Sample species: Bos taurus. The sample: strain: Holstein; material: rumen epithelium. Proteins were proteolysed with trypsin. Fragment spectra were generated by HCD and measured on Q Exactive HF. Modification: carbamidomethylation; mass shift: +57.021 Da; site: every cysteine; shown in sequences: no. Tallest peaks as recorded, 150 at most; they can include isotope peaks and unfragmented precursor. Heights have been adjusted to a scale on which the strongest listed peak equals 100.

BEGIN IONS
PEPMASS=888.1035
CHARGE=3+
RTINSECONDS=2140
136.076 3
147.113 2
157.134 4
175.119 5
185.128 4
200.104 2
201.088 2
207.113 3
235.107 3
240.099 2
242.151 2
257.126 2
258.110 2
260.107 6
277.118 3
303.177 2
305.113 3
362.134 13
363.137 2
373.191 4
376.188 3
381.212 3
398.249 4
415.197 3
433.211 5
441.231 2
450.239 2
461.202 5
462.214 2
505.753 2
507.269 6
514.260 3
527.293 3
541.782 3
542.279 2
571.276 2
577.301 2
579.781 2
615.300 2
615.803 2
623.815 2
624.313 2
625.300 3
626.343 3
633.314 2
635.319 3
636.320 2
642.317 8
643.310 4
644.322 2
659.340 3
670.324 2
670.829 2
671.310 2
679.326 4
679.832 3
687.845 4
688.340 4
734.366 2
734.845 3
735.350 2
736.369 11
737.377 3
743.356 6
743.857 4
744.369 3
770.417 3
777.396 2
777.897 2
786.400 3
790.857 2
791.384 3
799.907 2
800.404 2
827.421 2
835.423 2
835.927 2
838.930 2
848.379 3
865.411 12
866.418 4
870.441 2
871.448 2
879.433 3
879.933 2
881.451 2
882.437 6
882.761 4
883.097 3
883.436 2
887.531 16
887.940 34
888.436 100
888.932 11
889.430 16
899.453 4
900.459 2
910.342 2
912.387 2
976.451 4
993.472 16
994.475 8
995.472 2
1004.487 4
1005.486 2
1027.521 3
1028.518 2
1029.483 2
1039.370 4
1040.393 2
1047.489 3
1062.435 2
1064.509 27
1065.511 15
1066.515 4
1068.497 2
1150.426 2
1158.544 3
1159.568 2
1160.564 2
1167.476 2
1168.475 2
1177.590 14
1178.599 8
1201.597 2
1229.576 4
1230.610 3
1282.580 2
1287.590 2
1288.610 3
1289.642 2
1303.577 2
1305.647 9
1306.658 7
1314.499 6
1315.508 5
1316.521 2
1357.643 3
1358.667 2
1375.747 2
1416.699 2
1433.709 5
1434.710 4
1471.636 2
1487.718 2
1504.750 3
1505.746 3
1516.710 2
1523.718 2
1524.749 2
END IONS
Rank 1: RLQEDKEQMAQQLAQETQGFQR
Posterior probability: 0.99
Modified residues: none
Elemental formula: C110H180N36O39S
Mass error: -1.6 ppm
Matched intensity: 48%
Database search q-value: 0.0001
Protein match: Plectin (PLEC, A0A3Q1MRS3)
Protein positions: 2512-2533
Organism: Bos taurus
Precursor neutral mass: 2661.289 Da
Fragment matches:
175.119: y1
303.177: y2
450.239: y3
507.269: y4
635.319: y5
736.369: y6
865.411: y7
433.211: y7 2+
993.472: y8
1064.509: y9
1177.590: y10
1305.647: y11
1433.709: y12
1504.750: y13
882.437: y15 2+
1068.497: y18 2+
398.249: b3
527.293: b4
642.317: b5
770.417: b6
899.453: b7
1027.521: b8
514.260: b8 2+
1158.544: b9
579.781: b9 2+
1229.576: b10
615.300: b10 2+
1357.643: b11
679.326: b11 2+
743.356: b12 2+
799.907: b13 2+
835.423: b14 2+
848.379: y7-NH3
976.451: y8-NH3
1047.489: y9-NH3
1159.568: y10-H2O
1288.610: y11-NH3
644.322: y11-H2O 2+
1416.699: y12-NH3
1487.718: y13-NH3
744.369: y13-NH3 2+
625.300: b5-NH3
881.451: b7-H2O
441.231: b7-H2O 2+
505.753: b8-NH3 2+
571.276: b9-NH3 2+
670.324: b11-H2O 2+
734.845: b12-NH3 2+
791.384: b13-NH3 2+
1201.597: a10
157.134: internal LA-CO
185.128: internal LA
200.104: internal AQ
240.099: internal QE-H2O
242.151: internal LQ
257.126: internal QQ
258.110: internal QE
260.107: internal QM
615.803: b10 2+ 13C
636.320: y5 13C
670.829: b11-H2O 2+ 13C
679.832: b11 2+ 13C
735.350: b12-NH3 2+ 13C
737.377: y6 13C
743.857: b12 2+ 13C
800.404: b13 2+ 13C
835.927: b14 2+ 13C
866.418: y7 13C
900.459: b7 13C
994.475: y8 13C
995.472: y8 13C2
1028.518: b8 13C
1065.511: y9 13C
1066.515: y9 13C2
1160.564: y10-H2O 13C
1178.599: y10 13C
1306.658: y11 13C
1434.710: y12 13C
1505.746: y13 13C